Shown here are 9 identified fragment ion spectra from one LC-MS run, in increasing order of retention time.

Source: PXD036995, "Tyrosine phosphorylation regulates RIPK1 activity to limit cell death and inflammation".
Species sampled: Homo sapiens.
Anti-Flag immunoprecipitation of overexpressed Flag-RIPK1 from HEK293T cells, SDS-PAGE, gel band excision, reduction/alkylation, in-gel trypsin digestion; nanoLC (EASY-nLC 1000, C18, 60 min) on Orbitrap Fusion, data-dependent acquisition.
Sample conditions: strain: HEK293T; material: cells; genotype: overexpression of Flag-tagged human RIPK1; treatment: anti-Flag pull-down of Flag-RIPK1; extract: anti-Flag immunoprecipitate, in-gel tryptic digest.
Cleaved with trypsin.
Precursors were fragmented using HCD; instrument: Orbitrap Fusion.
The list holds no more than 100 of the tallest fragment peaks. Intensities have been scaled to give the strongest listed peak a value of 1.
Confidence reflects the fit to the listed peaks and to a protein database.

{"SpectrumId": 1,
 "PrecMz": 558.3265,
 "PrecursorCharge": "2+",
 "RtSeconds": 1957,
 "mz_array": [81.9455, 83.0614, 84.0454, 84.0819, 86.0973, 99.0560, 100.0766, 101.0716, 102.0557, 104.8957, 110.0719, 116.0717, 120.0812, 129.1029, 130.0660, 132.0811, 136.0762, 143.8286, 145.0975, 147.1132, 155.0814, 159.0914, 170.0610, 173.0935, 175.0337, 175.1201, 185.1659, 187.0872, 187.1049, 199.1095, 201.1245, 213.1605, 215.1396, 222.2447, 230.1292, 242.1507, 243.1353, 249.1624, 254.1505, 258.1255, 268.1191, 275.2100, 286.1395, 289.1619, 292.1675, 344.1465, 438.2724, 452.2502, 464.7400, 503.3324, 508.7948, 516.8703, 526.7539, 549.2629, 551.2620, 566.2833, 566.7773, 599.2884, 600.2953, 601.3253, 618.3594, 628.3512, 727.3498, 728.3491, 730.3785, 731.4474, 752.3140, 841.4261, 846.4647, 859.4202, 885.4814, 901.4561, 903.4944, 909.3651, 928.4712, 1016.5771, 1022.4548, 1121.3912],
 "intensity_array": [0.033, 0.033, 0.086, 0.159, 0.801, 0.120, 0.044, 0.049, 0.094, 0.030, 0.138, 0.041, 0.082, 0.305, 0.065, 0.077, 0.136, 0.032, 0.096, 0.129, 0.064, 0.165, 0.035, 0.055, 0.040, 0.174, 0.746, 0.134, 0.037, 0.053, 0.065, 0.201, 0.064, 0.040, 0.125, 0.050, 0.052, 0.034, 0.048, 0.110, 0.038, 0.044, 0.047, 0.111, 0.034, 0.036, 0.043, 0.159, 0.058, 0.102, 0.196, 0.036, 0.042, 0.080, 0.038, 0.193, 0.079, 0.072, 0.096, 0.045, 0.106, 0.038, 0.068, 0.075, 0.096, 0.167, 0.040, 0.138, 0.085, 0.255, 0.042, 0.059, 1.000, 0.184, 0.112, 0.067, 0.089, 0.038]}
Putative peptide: VIGDLDTVKR
Estimated confidence: near certain, 99%
Lower-ranked matches: none
Calculated monoisotopic mass: 1114.6346 Da; Error: +3.4 ppm; Explained intensity: 46%
What each peak is: 175.1201 is y1; 503.3324 is y4; 618.3594 is y5; 731.4474 is y6; 846.4647 is y7; 903.4944 is y8; 452.2502 is y8++; 1016.5771 is y9; 508.7948 is y9++; 213.1605 is b2; 885.4814 is y8-H2O; 185.1659 is a2; 201.1245 is int TV; 286.1395 is int IGD; 344.1465 is int DLD; 84.0819 is Imm-K-NH3; 86.0973 is Imm-L/I

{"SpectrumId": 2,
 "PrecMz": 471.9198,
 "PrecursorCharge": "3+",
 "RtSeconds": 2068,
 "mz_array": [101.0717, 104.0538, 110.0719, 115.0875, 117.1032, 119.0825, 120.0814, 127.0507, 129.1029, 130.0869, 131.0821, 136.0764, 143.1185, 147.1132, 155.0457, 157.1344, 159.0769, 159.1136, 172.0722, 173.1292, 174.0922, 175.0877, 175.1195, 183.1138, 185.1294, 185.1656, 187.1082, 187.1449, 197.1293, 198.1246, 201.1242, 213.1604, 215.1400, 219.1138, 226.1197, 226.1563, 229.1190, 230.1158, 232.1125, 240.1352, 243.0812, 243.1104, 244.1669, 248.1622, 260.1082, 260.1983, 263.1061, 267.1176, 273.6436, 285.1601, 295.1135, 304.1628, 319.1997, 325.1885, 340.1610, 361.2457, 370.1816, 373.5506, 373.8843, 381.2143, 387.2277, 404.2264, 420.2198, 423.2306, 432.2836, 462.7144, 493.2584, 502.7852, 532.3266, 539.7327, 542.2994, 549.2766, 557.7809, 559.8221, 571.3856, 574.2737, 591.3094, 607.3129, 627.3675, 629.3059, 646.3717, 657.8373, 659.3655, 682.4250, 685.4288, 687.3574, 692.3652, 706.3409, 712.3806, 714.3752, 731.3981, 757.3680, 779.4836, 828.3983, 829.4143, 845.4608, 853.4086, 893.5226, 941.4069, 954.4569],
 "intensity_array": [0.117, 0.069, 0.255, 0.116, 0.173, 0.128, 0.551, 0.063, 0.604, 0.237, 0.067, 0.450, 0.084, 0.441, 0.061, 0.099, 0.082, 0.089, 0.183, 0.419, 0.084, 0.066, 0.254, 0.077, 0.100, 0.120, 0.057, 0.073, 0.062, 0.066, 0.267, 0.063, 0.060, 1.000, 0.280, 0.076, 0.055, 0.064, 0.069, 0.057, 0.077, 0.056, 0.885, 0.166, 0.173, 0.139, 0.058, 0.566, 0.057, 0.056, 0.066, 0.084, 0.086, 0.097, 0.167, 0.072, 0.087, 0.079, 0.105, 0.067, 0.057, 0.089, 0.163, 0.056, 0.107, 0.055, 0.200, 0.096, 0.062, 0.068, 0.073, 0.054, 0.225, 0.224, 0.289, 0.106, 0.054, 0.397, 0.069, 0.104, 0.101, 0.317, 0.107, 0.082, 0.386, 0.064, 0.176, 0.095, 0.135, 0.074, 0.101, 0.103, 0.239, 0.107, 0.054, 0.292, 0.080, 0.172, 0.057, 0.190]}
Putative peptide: YMPQNPHIIATK at M+1
Estimated confidence: very likely, 90%
Lower-ranked matches: none
Calculated monoisotopic mass: 1411.7282 Da; Explained intensity: 29%
What each peak is: 147.1132 is y1; 248.1622 is y2; 319.1997 is y3; 432.2836 is y4; 682.4250 is y6; 779.4836 is y7; 893.5226 is y8; 559.8221 is y10++; 373.5506 is y10+++; 295.1135 is b2; 129.1029 is y1-H2O; 130.0869 is y1-NH3; 502.7852 is y9-NH3++; 267.1176 is a2; 340.1610 is int PQN; 532.3266 is int PHIIA; 574.2737 is int PQNPH; 687.3574 is int PQNPHI; 101.0717 is Imm-Q; 104.0538 is Imm-M; 110.0719 is Imm-H; 136.0764 is Imm-Y; 373.8843 is y10+++ isotope
Apparently also in the isolation window: VC(cam)NPIITK, 2+, precursor 472.77. Ions: 260.1082 is b2; 361.2457 is y3; 571.3856 is y5; 685.4288 is y6; 845.4608 is y7

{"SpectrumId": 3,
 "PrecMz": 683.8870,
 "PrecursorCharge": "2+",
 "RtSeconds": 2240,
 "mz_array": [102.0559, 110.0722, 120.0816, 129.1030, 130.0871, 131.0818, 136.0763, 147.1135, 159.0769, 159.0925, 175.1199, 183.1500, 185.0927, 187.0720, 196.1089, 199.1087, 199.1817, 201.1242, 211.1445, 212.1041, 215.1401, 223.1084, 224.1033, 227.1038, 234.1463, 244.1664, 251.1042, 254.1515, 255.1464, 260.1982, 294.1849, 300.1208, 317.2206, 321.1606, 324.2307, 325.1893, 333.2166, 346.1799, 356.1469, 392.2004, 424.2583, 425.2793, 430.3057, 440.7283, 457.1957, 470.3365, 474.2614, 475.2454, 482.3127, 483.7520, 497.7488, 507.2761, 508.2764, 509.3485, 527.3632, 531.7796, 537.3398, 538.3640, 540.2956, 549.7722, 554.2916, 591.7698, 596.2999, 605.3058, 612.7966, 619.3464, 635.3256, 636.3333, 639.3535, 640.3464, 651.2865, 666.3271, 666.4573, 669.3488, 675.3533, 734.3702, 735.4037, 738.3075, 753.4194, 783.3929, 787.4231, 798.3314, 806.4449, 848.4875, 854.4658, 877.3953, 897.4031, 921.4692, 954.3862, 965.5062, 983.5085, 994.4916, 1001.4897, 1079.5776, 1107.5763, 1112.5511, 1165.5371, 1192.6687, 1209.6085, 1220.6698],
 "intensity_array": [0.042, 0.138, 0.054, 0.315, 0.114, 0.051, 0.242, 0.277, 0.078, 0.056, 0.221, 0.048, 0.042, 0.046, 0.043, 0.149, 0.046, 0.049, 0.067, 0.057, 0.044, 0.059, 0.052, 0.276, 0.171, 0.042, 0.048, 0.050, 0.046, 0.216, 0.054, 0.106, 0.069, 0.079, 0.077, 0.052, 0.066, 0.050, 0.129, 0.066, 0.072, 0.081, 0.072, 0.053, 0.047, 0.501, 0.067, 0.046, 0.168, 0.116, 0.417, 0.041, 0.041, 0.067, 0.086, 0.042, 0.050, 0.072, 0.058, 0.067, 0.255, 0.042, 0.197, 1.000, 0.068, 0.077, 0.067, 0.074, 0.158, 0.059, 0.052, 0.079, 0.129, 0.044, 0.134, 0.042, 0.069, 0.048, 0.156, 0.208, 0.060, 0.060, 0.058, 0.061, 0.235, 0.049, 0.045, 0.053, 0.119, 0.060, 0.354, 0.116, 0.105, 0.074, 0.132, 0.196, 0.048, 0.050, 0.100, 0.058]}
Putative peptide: HRFEVNPNLIK
Estimated confidence: near certain, 99%
Lower-ranked matches: none
Calculated monoisotopic mass: 1365.7517 Da; Error: +5.7 ppm; Explained intensity: 24%
What each peak is: 147.1135 is y1; 260.1982 is y2; 669.3488 is b5; 783.3929 is b6; 392.2004 is b6++; 440.7283 is b7++; 994.4916 is b8; 497.7488 is b8++; 1107.5763 is b9; 554.2916 is b9++; 1220.6698 is b10; 129.1030 is y1-H2O; 130.0871 is y1-NH3; 1079.5776 is a9; 1192.6687 is a10; 102.0559 is Imm-E; 110.0722 is Imm-H; 120.0816 is Imm-F

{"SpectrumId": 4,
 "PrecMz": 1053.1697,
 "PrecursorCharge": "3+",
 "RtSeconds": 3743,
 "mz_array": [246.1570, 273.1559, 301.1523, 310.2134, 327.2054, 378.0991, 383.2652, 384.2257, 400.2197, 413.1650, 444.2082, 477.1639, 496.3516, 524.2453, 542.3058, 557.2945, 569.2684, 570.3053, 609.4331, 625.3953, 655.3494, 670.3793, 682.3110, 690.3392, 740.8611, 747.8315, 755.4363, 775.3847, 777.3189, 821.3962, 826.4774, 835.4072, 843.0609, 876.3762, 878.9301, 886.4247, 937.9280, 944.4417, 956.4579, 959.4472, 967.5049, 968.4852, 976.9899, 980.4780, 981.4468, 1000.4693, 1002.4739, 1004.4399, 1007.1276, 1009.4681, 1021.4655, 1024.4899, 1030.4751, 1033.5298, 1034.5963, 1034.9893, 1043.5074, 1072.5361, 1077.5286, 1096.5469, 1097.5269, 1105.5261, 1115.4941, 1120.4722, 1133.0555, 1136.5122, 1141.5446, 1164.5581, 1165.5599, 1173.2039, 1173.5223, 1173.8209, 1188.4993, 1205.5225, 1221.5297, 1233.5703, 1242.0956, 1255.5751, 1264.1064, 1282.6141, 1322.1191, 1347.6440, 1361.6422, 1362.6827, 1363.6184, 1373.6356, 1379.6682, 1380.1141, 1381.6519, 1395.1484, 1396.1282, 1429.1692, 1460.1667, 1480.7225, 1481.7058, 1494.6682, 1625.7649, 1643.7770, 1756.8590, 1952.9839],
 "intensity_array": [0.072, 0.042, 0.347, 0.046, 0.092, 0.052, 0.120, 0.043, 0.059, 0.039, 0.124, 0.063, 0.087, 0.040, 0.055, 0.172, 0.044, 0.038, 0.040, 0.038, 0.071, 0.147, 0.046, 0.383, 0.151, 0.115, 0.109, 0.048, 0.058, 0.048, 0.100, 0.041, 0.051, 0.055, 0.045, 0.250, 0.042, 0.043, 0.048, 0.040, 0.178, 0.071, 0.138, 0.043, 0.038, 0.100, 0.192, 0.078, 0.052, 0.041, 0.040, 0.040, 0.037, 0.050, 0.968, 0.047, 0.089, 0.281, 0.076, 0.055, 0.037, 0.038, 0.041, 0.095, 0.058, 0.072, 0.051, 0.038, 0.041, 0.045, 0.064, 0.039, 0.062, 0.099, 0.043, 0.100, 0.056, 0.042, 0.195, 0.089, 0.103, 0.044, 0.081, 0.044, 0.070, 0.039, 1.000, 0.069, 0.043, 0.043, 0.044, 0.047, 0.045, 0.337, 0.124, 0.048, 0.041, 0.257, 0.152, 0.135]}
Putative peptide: SNVVDDM(ox)VQSNPVLYTPGEEPDHC(cam)VVIK
Estimated confidence: near certain, 99%
Lower-ranked matches: none
Calculated monoisotopic mass: 3156.4744 Da; Error: +4.1 ppm; Explained intensity: 45%
What each peak is: 755.4363 is y6; 967.5049 is y8; 1096.5469 is y9; 1282.6141 is y11; 1379.6682 is y12; 690.3392 is y12++; 1480.7225 is y13; 740.8611 is y13++; 1643.7770 is y14; 1756.8590 is y15; 878.9301 is y15++; 1952.9839 is y17; 976.9899 is y17++; 1077.5286 is y19++; 1141.5446 is y20++; 1322.1191 is y23++; 1429.1692 is y25++; 301.1523 is b3; 400.2197 is b4; 777.3189 is b7; 876.3762 is b8; 1004.4399 is b9; 1205.5225 is b11; 1361.6422 is y12-H2O; 1625.7649 is y14-H2O; 968.4852 is y17-NH3++; 1133.0555 is y20-NH3++; 1188.4993 is b11-NH3; 273.1559 is a3; 310.2134 is int PVL; 378.0991 is int DDM(ox); 413.1650 is int PGEE; 477.1639 is int VDDM(ox)

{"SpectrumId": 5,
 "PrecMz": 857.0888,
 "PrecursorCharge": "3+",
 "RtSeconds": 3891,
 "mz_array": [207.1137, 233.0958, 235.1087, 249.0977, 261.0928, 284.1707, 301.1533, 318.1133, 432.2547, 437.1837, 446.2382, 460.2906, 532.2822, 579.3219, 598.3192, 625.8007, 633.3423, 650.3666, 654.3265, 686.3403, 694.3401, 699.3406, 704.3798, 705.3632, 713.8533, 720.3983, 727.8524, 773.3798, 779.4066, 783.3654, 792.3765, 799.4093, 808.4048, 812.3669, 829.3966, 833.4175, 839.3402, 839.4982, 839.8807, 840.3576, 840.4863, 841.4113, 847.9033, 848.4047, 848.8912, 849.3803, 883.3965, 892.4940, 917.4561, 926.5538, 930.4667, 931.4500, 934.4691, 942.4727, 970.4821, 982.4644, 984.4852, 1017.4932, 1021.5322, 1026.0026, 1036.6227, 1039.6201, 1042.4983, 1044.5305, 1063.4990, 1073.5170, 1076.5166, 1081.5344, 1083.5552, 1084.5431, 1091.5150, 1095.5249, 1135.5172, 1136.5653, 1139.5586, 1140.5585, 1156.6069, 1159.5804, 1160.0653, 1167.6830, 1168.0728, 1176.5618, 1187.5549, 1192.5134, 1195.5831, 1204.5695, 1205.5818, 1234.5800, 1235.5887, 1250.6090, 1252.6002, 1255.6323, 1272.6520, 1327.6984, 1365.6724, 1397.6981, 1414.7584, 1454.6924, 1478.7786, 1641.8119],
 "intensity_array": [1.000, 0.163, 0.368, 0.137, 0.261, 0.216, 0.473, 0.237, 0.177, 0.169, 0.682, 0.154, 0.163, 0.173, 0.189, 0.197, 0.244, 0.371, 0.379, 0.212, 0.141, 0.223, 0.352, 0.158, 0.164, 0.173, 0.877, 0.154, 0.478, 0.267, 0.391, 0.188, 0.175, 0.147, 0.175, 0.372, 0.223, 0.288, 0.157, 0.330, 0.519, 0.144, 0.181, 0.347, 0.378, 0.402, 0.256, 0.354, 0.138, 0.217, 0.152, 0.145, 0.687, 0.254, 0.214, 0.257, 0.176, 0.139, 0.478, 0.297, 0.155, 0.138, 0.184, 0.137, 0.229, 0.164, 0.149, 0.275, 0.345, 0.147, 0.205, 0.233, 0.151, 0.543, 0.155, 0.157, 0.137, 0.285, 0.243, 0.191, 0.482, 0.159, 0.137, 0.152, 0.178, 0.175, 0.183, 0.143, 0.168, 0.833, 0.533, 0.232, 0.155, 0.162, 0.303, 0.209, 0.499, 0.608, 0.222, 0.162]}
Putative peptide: AYGNLGNTHYLLGNFTEATTFHK
Estimated confidence: near certain, 99%
Lower-ranked matches: none
Calculated monoisotopic mass: 2568.2397 Da; Error: +1.9 ppm; Explained intensity: 27%
What each peak is: 284.1707 is y2; 532.2822 is y4; 633.3423 is y5; 704.3798 is y6; 833.4175 is y7; 934.4691 is y8; 1081.5344 is y9; 1195.5831 is y10; 1252.6002 is y11; 1365.6724 is y12; 1478.7786 is y13; 1641.8119 is y14; 1026.0026 is y18++; 1139.5586 is y20++; 1168.0728 is y21++; 235.1087 is b2; 1204.5695 is b11; 1234.5800 is y11-H2O; 1235.5887 is y11-NH3; 931.4500 is y16-H2O++; 1017.4932 is y18-NH3++; 1159.5804 is y21-NH3++; 1187.5549 is b11-NH3; 207.1137 is a2; 1205.5818 is b11 isotope
Apparently also in the isolation window: KLFAPQQILQC(cam)SPAN, 2+, precursor 857.96. Ions: 301.1533 is y3; 460.2906 is b4; 926.5538 is b8; 1414.7584 is b12

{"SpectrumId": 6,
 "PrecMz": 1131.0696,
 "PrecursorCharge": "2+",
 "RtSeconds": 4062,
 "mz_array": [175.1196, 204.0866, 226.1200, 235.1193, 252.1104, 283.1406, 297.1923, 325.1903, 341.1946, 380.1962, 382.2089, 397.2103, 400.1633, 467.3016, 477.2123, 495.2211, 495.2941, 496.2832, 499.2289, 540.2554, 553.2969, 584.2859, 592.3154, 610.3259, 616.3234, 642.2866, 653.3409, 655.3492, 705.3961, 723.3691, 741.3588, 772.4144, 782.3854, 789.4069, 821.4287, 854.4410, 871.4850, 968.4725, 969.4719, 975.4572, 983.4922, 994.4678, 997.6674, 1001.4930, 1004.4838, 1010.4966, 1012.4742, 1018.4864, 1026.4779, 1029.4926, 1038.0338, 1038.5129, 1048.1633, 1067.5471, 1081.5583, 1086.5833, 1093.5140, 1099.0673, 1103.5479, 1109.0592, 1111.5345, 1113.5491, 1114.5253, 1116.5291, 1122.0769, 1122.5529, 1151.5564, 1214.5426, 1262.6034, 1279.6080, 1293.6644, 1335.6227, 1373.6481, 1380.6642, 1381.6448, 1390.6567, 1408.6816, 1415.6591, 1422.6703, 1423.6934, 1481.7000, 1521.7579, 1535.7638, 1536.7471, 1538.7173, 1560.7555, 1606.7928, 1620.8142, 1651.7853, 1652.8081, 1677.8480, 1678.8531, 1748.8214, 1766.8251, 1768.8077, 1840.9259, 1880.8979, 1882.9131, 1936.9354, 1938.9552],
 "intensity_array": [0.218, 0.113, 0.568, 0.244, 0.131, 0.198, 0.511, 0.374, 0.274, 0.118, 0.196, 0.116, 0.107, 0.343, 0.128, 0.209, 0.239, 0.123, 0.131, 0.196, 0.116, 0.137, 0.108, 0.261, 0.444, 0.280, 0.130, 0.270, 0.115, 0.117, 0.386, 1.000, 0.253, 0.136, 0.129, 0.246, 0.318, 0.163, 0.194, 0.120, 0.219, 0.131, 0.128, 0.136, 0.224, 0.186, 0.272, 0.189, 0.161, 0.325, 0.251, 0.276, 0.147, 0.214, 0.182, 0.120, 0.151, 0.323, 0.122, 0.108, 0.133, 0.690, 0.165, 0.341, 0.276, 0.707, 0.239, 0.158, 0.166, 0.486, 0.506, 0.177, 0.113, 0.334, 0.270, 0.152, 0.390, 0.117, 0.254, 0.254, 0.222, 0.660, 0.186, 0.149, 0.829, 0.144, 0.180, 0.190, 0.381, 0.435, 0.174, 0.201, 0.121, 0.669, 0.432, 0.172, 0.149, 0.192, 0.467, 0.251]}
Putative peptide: SVPHYAAIEPDGNGLMIVSYK
Estimated confidence: near certain, 99%
Lower-ranked matches: none
Calculated monoisotopic mass: 2260.1198 Da; Error: +2.1 ppm; Explained intensity: 25%
What each peak is: 397.2103 is y3; 496.2832 is y4; 1081.5583 is y10; 1293.6644 is y12; 1422.6703 is y13; 1535.7638 is y14; 1606.7928 is y15; 1677.8480 is y16; 1840.9259 is y17; 1038.0338 is y19++; 584.2859 is b5; 968.4725 is b9; 1408.6816 is b14; 1521.7579 is b15; 1652.8081 is b16; 723.3691 is y6-NH3; 1029.4926 is y19-NH3++; 821.4287 is b8-H2O; 1390.6567 is b14-H2O; 1748.8214 is b17-NH3; 1380.6642 is a14; 1122.0769 is p-H2O++; 1122.5529 is p-NH3++; 969.4719 is b9 isotope; 1678.8531 is y16 isotope

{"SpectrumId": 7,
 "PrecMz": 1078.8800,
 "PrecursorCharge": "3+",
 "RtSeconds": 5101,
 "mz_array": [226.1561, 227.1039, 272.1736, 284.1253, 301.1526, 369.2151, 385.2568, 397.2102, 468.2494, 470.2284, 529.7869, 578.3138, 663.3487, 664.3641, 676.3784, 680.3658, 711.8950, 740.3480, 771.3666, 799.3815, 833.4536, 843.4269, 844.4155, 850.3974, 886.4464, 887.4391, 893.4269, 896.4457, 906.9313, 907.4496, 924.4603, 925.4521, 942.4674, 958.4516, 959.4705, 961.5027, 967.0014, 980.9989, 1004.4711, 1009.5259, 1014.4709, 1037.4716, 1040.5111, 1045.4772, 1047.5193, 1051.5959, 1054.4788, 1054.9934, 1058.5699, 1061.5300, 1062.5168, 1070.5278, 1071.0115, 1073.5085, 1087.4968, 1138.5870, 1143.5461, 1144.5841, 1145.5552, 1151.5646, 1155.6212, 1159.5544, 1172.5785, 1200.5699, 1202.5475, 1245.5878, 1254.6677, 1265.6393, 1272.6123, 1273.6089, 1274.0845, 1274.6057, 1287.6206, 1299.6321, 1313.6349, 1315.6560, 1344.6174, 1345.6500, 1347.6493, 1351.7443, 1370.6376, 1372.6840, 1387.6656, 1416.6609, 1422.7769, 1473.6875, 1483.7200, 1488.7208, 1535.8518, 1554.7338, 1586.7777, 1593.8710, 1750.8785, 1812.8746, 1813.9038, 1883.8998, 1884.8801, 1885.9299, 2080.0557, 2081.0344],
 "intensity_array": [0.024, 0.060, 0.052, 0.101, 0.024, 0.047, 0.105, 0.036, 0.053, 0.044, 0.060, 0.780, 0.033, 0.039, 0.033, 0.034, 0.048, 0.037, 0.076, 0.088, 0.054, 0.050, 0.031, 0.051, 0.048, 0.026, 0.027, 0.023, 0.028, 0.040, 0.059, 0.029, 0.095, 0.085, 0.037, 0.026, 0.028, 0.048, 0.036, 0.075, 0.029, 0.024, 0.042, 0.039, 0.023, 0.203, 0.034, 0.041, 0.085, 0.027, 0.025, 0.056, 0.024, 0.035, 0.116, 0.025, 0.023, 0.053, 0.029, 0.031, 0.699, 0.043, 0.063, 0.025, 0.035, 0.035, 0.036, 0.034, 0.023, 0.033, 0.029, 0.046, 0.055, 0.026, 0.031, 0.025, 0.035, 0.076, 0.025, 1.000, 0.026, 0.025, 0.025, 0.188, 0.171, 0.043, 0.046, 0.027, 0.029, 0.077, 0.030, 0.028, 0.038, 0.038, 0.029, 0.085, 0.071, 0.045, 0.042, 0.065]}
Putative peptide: LTDPKEDPIYDEPEGLAPVPPQGLYDLPR
Estimated confidence: near certain, 99%
Lower-ranked matches: none
Calculated monoisotopic mass: 3233.6132 Da; Error: +1.5 ppm; Explained intensity: 61%
What each peak is: 272.1736 is y2; 385.2568 is y3; 663.3487 is y5; 833.4536 is y7; 961.5027 is y8; 1058.5699 is y9; 529.7869 is y9++; 1155.6212 is y10; 578.3138 is y10++; 1351.7443 is y12; 676.3784 is y12++; 1422.7769 is y13; 711.8950 is y13++; 1535.8518 is y14; 799.3815 is b7; 896.4457 is b8; 1009.5259 is b9; 1172.5785 is b10; 1287.6206 is b11; 1416.6609 is b12; 850.3974 is b15++; 1812.8746 is b16; 906.9313 is b16++; 1883.8998 is b17; 942.4674 is b17++; 1040.5111 is b19++; 1138.5870 is y10-NH3; 226.1561 is int PK; 227.1039 is int EP; 284.1253 is int PEG; 397.2102 is int PEGL; 468.2494 is int PEGLA; 470.2284 is int DPKE; 680.3658 is int PKEDPI

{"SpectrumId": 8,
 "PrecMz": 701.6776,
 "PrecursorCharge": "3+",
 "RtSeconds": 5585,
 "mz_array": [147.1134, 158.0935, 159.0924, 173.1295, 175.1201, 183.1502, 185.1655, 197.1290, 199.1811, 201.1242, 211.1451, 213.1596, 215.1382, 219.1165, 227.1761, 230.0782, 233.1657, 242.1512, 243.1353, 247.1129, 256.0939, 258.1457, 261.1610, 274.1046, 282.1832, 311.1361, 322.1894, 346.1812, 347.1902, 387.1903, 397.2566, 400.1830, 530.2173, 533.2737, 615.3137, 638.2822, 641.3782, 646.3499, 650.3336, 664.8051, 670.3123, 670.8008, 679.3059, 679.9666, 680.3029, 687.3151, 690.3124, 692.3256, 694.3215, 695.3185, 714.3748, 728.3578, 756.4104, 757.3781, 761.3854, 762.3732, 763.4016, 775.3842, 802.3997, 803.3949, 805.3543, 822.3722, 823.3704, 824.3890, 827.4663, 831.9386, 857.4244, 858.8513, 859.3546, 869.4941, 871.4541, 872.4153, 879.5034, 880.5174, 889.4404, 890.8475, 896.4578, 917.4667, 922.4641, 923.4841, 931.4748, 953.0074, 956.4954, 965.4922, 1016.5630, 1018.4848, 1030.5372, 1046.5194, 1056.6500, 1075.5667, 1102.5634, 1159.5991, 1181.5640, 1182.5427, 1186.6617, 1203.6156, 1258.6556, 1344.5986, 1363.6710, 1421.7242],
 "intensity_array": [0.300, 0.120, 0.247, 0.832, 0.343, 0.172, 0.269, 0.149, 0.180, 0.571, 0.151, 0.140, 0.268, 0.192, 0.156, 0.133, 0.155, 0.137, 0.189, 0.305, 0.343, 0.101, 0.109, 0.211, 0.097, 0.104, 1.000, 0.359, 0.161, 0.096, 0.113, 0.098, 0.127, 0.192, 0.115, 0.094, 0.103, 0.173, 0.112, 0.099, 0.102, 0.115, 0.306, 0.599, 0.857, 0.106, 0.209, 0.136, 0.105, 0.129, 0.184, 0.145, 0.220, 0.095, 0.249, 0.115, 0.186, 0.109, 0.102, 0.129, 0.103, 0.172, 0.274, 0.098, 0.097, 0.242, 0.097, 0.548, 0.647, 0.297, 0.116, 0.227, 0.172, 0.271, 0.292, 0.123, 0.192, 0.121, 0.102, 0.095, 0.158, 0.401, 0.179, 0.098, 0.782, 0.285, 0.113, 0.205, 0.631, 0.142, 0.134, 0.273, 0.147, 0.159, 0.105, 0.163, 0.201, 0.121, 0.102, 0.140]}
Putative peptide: VINDGLFYYEQDLWAEK
Estimated confidence: very likely, 90%
Lower-ranked matches: none
Calculated monoisotopic mass: 2101.9997 Da; Error: +5.4 ppm; Explained intensity: 14%
What each peak is: 147.1134 is y1; 347.1902 is y3; 533.2737 is y4; 646.3499 is y5; 761.3854 is y6; 889.4404 is y7; 1018.4848 is y8; 1181.5640 is y9; 1344.5986 is y10; 213.1596 is b2; 922.4641 is b8; 258.1457 is y2-H2O; 872.4153 is y7-NH3; 185.1655 is a2; 159.0924 is Imm-W
Apparently also in the isolation window: DTGIFLDLMHLK, 2+, precursor 701.88. Ions: 274.1046 is b3; 387.1903 is b4; 397.2566 is y3; 641.3782 is y5; 756.4104 is y6; 869.4941 is y7; 1016.5630 is y8; 1186.6617 is y10

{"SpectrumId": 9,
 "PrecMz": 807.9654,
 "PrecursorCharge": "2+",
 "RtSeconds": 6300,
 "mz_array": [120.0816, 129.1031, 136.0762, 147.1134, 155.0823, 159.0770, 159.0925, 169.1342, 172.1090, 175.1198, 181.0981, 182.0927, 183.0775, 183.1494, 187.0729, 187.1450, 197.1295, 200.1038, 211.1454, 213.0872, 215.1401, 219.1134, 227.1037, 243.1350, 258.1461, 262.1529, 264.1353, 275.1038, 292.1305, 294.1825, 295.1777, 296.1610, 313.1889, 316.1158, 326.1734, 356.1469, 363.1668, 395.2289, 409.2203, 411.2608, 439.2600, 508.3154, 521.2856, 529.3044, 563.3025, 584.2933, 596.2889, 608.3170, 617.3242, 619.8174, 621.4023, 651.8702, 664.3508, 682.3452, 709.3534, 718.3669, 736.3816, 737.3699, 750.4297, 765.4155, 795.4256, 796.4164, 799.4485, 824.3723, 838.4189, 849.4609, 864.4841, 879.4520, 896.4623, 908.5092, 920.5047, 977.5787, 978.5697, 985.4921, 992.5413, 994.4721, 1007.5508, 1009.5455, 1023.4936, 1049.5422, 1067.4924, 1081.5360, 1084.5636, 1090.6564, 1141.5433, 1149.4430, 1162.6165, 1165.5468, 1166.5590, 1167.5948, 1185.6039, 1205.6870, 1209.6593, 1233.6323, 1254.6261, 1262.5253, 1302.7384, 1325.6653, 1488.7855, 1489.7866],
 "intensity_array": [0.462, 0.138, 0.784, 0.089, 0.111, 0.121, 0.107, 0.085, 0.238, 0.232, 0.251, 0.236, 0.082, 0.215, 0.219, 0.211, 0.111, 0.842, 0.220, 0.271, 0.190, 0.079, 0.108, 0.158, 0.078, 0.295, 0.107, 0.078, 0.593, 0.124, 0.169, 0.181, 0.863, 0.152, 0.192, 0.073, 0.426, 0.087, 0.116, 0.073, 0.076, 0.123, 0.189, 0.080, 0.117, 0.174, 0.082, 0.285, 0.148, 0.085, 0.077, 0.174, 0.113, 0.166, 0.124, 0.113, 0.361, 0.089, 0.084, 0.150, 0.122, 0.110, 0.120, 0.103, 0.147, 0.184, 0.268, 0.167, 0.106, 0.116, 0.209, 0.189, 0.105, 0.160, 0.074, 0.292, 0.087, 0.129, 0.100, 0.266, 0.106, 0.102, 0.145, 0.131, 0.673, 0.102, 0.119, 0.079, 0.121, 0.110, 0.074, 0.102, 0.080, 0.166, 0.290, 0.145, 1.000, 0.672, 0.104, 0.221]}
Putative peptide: QAIPDIINEILTFK
Estimated confidence: near certain, 99%
Lower-ranked matches: none
Calculated monoisotopic mass: 1613.9029 Da; Error: +8.3 ppm; Explained intensity: 31%
What each peak is: 147.1134 is y1; 294.1825 is y2; 395.2289 is y3; 508.3154 is y4; 621.4023 is y5; 864.4841 is y7; 977.5787 is y8; 1090.6564 is y9; 1205.6870 is y10; 1302.7384 is y11; 651.8702 is y11++; 200.1038 is b2; 313.1889 is b3; 129.1031 is y1-H2O; 182.0927 is b2-H2O; 183.0775 is b2-NH3; 295.1777 is b3-H2O; 296.1610 is b3-NH3; 172.1090 is a2; 799.4485 is p-NH3++; 326.1734 is int IPD; 439.2600 is int IPDI; 682.3452 is int PDIINE; 120.0816 is Imm-F
Apparently also in the isolation window: YQAIFDNTTSLTDK, 2+, precursor 808.90. Ions: 292.1305 is b2; 363.1668 is b3; 563.3025 is y5; 664.3508 is y6; 879.4520 is y8; 994.4721 is y9; 1141.5433 is y10; 1254.6261 is y11; 1325.6653 is y12